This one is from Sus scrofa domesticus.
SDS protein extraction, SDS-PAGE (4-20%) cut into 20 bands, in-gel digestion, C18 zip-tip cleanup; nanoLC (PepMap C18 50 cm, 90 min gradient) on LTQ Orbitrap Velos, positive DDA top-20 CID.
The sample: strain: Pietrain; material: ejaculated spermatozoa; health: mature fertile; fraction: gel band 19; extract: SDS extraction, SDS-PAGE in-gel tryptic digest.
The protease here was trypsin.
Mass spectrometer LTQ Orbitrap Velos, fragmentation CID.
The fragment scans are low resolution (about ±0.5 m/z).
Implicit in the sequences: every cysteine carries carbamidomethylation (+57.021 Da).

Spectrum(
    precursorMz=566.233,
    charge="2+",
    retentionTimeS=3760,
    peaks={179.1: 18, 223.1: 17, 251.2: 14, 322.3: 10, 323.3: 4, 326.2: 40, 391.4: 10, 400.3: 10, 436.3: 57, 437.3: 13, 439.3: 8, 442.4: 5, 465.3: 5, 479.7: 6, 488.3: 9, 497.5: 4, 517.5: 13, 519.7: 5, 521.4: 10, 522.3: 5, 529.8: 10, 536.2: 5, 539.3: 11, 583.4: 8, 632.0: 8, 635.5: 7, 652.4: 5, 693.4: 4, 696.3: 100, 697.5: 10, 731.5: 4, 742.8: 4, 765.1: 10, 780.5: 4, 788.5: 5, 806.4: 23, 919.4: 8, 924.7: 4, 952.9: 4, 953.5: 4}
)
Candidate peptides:
1) SYANPCIFC (confidence 99%)
PTMs: only the fixed ones
Share of listed intensity explained: 65%
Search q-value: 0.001
Specificity: one end was not made by the enzyme
Stretches of unproven order: S1-Y2, P5-C6
Peak annotations:
mz,ion
179.1,y1
223.1,a2
251.2,b2
322.3,b3
326.2,y2
436.3,b4
437.3,b4 13C
439.3,y3
693.4,b6
696.3,y5
697.5,y5 13C
788.5,b7-H2O
806.4,b7
953.5,b8